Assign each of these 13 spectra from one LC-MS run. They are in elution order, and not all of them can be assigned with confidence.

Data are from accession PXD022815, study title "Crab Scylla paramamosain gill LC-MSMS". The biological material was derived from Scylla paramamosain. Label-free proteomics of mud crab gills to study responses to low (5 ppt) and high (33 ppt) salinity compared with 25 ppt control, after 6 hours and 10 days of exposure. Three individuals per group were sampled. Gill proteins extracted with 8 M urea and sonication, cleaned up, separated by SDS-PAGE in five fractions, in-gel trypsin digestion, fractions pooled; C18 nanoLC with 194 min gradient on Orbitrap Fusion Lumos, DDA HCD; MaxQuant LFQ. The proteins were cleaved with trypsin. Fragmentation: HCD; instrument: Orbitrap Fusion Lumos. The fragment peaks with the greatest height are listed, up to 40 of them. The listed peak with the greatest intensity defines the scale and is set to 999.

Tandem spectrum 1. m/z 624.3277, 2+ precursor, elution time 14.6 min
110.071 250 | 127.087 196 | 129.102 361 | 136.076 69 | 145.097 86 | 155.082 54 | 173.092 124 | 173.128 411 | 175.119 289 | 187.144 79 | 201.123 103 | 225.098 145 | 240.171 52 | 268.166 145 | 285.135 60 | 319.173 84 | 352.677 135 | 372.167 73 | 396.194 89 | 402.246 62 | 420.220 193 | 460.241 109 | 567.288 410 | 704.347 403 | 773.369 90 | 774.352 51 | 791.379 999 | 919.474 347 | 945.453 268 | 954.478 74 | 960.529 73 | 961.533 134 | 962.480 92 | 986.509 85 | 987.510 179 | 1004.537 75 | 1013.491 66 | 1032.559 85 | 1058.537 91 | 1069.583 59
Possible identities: {"ATIK(+43.01)SHFTGSR": "90%"}
Intensity explained: 62%
Observed mass: 1246.641 Da
Fragment annotation: 110.071 (immonium H), 145.097 (a2), 155.082 (b2-H2O), 173.092 (b2), 175.119 (y1), 225.098 (SH internal), 268.166 (b3-H2O), 285.135 (HF internal), 319.173 (y3), 352.677 (y6++), 372.167 (SHF internal), 396.194 (y7++), 420.220 (y4), 567.288 (y5), 704.347 (y6), 773.369 (y7-H2O), 774.352 (y7-NH3), 791.379 (y7), 945.453 (y8-NH3), 962.480 (y8), 986.509 (b9), 1058.537 (y9-NH3)

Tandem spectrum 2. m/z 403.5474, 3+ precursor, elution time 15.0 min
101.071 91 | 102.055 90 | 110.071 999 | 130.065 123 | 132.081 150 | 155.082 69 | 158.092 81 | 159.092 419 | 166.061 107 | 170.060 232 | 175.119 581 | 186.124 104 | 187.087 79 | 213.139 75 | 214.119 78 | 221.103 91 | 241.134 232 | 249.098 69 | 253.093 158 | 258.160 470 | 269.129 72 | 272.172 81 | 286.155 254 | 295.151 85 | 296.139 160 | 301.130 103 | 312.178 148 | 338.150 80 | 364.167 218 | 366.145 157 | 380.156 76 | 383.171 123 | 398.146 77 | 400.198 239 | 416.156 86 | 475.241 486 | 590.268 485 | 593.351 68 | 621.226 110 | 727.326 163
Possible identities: {"(+27.99)-HVDVHAHIPR": "85%"}
Intensity explained: 26%
Observed mass: 1207.620 Da
Fragment annotation: 110.071 (immonium H), 158.092 (y1-NH3), 166.061 (b1), 175.119 (y1), 272.172 (y2), 380.156 (b3), 593.351 (y5)

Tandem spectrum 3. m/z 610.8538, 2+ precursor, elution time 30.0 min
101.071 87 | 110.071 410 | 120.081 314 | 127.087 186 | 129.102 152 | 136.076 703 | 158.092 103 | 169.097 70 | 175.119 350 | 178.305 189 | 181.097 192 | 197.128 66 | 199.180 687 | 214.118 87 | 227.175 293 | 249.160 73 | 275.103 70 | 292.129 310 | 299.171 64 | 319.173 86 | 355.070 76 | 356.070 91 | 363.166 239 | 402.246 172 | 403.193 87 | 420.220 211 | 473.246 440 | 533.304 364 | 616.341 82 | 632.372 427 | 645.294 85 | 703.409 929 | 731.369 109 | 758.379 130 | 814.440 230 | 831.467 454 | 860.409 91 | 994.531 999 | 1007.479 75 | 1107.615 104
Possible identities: {"IIYQAVITSGR": "99%"}
Intensity explained: 68%
Observed mass: 1219.693 Da
Specificity: one end was not made by the enzyme
Fragment annotation: 101.071 (immonium Q), 136.076 (immonium Y), 158.092 (y1-NH3), 175.119 (y1), 199.180 (a2), 227.175 (b2), 292.129 (YQ internal), 299.171 (QAV internal), 319.173 (y3), 363.166 (YQA internal), 403.193 (y4-NH3), 420.220 (y4), 533.304 (y5), 632.372 (y6), 703.409 (y7), 814.440 (y8-NH3), 831.467 (y8), 994.531 (y9), 1107.615 (y10)

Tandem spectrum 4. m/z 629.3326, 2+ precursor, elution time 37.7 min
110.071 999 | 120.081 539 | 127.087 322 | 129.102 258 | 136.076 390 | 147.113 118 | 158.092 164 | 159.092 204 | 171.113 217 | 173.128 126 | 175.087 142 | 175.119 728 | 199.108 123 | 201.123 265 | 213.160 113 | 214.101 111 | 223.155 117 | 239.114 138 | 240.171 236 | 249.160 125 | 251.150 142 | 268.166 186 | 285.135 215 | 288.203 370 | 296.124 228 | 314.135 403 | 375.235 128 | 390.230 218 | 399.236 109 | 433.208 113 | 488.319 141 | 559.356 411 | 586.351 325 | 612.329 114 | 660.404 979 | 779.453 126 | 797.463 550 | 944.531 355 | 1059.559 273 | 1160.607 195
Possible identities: {"PTDFHTAISLR": "99%"}
Intensity explained: 73%
Observed mass: 1256.651 Da
Specificity: one end was not made by the enzyme
Fragment annotation: 110.071 (immonium H), 120.081 (immonium F), 158.092 (y1-NH3), 171.113 (a2), 173.128 (IS-CO internal), 175.119 (y1), 199.108 (b2), 201.123 (IS internal), 239.114 (HT internal), 285.135 (FH internal), 288.203 (y2), 296.124 (b3-H2O), 314.135 (b3), 375.235 (y3), 390.230 (y7-H2O++), 399.236 (y7++), 488.319 (y4), 559.356 (y5), 660.404 (y6), 779.453 (y7-H2O), 797.463 (y7), 944.531 (y8), 1059.559 (y9), 1160.607 (y10)

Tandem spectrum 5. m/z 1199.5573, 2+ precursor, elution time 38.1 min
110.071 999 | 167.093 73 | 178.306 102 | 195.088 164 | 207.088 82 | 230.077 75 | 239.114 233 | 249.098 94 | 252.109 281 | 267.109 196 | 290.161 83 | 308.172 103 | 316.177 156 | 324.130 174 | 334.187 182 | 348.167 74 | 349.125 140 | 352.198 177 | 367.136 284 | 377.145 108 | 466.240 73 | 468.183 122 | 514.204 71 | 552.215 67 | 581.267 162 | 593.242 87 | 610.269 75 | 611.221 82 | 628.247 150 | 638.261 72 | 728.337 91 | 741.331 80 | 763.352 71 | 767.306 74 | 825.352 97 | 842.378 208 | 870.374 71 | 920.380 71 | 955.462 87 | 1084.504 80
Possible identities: {"LTHNDFNIEIGITNNNGHEVM(+15.99)": "90%"}
Intensity explained: 51%
Observed mass: 2397.100 Da
Specificity: one end was not made by the enzyme
Fragment annotation: 110.071 (immonium H), 324.130 (GHE internal), 334.187 (b3-H2O), 352.198 (b3), 367.136 (HND internal), 377.145 (NDF internal), 466.240 (b4), 468.183 (THND internal), 514.204 (HNDF internal), 581.267 (b5), 728.337 (b6), 825.352 (b7-NH3), 842.378 (b7), 955.462 (b8), 1084.504 (b9)

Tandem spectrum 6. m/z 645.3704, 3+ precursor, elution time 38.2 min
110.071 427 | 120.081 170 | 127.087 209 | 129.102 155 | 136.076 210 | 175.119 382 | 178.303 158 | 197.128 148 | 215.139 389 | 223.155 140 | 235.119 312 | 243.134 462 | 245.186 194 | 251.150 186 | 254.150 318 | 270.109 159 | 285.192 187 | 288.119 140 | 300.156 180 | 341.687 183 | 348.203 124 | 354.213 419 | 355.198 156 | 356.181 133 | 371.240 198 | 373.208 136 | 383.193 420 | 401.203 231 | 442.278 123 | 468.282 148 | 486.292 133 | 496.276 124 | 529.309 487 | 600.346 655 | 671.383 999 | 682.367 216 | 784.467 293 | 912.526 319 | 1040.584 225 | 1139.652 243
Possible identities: {"IK(+43.01)YPHIVQGAIAASAPVR": "55%", "(+43.01)-IKYPHIVQGAIAASAPVR": "35%"}
Observed mass: 1933.089 Da
Fragment annotation for the leading candidate: 110.071 (immonium H), 136.076 (immonium Y), 175.119 (y1), 197.128 (PV internal), 223.155 (HI-CO internal), 235.119 (PH internal), 251.150 (HI internal), 285.192 (b2), 341.687 (b5++), 348.203 (PHI internal), 354.213 (y3-NH3), 355.198 (SAPV internal), 371.240 (y3), 442.278 (y4), 529.309 (y5), 600.346 (y6), 671.383 (y7), 682.367 (b5), 784.467 (y8), 912.526 (y10), 1040.584 (y11), 1139.652 (y12)

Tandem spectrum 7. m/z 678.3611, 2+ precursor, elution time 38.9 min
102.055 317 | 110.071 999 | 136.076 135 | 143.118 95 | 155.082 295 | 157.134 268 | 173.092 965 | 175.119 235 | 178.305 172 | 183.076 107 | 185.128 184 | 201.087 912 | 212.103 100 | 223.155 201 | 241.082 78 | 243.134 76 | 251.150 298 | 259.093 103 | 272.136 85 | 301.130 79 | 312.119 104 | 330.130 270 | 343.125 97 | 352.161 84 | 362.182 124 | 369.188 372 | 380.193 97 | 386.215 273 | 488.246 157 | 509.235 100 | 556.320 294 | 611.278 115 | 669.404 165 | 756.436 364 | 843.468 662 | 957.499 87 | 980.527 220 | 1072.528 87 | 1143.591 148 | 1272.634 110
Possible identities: {"AVLDGALLDSPER": "75%"}
Observed mass: 1354.708 Da
Fragment annotation: 102.055 (immonium E), 143.118 (a2), 175.119 (y1), 488.246 (y4), 957.499 (y9), 1072.528 (y10)

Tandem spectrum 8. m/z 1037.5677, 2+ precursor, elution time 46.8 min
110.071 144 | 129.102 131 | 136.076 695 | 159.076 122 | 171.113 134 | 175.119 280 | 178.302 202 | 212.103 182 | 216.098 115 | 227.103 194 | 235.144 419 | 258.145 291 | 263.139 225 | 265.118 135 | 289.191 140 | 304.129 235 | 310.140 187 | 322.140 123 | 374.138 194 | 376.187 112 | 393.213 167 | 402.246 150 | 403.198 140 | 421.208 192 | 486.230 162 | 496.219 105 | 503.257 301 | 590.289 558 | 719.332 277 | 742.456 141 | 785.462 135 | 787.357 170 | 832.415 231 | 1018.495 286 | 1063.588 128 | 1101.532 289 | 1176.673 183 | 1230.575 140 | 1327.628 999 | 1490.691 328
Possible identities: unknown
Observed mass: 2073.121 Da

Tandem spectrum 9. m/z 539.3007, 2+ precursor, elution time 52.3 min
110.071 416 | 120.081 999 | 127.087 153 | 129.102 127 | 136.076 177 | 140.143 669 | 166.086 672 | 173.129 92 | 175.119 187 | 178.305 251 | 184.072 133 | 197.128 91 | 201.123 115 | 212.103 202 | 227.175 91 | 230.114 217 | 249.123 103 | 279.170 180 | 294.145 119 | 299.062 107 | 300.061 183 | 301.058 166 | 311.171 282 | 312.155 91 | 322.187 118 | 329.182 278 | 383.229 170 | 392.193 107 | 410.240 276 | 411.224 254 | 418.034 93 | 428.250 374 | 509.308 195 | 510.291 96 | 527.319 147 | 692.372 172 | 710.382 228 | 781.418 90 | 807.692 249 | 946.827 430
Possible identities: {"QTVVVGGSALF": "99%"}
Intensity explained: 53%
Observed mass: 1076.587 Da
Specificity: one end was not made by the enzyme
Fragment annotation: 120.081 (immonium F), 166.086 (y1), 173.129 (TV-CO internal), 201.123 (TV internal), 212.103 (b2-H2O), 230.114 (b2), 279.170 (y2), 311.171 (b3-H2O), 312.155 (b3-NH3), 329.182 (b3), 410.240 (b4-H2O), 411.224 (b4-NH3), 428.250 (b4), 509.308 (b5-H2O), 510.291 (b5-NH3), 527.319 (b5), 710.382 (b8-H2O), 781.418 (b9-H2O)

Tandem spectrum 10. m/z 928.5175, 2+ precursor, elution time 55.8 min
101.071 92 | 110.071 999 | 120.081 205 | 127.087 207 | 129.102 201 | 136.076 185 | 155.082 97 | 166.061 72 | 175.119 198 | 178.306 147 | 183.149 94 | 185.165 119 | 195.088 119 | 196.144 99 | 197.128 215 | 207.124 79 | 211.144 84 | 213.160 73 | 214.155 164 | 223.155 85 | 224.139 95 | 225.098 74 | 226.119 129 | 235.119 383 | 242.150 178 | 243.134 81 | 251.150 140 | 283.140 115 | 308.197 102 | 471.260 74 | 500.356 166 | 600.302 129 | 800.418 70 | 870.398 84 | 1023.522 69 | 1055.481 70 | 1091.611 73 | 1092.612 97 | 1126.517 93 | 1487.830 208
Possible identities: {"QIQPGAGIYLEADVIIR": "60%"}
Observed mass: 1855.020 Da
Fragment annotation: 101.071 (a1), 136.076 (immonium Y), 175.119 (y1), 214.155 (a2), 224.139 (b2-H2O), 242.150 (b2), 500.356 (y4), 1091.611 (y9), 1092.612 (y9 isotope)

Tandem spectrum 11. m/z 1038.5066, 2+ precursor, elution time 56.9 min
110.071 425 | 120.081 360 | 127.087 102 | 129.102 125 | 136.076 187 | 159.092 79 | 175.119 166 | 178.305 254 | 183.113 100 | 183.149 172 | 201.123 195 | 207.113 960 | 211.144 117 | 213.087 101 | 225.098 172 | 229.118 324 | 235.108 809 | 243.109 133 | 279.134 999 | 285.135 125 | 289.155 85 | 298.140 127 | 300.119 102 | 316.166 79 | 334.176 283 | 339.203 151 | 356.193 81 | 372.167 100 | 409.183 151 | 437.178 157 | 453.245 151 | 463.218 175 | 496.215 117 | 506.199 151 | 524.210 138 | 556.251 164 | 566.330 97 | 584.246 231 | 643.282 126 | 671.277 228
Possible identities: {"SFVEVSPDSHFPIQNLPY": "40%"}
Observed mass: 2074.999 Da
Fragment annotation: 110.071 (immonium H), 120.081 (immonium F), 136.076 (immonium Y), 183.149 (PI-CO internal), 201.123 (VE-CO internal), 207.113 (a2), 211.144 (PI internal), 213.087 (PD internal), 225.098 (SH internal), 229.118 (VE internal), 235.108 (b2), 243.109 (QN internal), 279.134 (y2), 285.135 (HF internal), 300.119 (SPD internal), 316.166 (b3-H2O), 334.176 (b3), 339.203 (PIQ internal), 356.193 (IQN internal), 372.167 (SHF internal), 437.178 (PDSH internal), 453.245 (PIQN internal), 463.218 (b4), 566.330 (PIQNL internal), 584.246 (PDSHF internal)

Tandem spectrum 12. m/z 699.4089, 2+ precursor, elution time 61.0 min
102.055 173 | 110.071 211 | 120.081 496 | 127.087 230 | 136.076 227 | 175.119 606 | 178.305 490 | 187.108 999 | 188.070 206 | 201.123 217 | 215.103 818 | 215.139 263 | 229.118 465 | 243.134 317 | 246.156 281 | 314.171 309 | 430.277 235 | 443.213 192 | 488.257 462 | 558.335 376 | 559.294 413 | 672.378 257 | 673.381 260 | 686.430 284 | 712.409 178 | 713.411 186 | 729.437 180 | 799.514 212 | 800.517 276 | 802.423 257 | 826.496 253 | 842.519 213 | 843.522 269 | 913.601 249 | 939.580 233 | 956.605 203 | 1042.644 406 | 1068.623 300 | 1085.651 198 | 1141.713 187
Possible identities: {"DVVELLK(+43.01)QAIAR": "90%"}
Intensity explained: 36%
Observed mass: 1396.803 Da
Fragment annotation: 102.055 (immonium E), 175.119 (y1), 187.108 (a2), 215.103 (b2), 246.156 (y2), 314.171 (b3), 430.277 (y4), 443.213 (b4), 558.335 (y5), 712.409 (y6-NH3), 729.437 (y6), 842.519 (y7)

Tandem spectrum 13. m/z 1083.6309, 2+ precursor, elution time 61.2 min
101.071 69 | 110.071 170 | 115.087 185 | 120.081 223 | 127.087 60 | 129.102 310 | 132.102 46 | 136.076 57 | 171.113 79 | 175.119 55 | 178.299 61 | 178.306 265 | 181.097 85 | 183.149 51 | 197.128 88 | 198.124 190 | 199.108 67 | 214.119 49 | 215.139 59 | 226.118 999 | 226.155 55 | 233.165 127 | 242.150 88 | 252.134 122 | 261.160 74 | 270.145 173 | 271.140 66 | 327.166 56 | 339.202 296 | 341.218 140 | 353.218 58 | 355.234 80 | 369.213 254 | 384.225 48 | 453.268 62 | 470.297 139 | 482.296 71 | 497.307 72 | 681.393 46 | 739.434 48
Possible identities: {"ELKPTAVIGAAAIGGVFTPQLL": "60%"}
Observed mass: 2165.247 Da
Fragment annotation: 101.071 (immonium Q), 120.081 (immonium F), 132.102 (y1), 215.139 (a2), 353.218 (b3-H2O), 355.234 (y3-H2O), 453.268 (y4-NH3), 470.297 (y4), 739.434 (b7)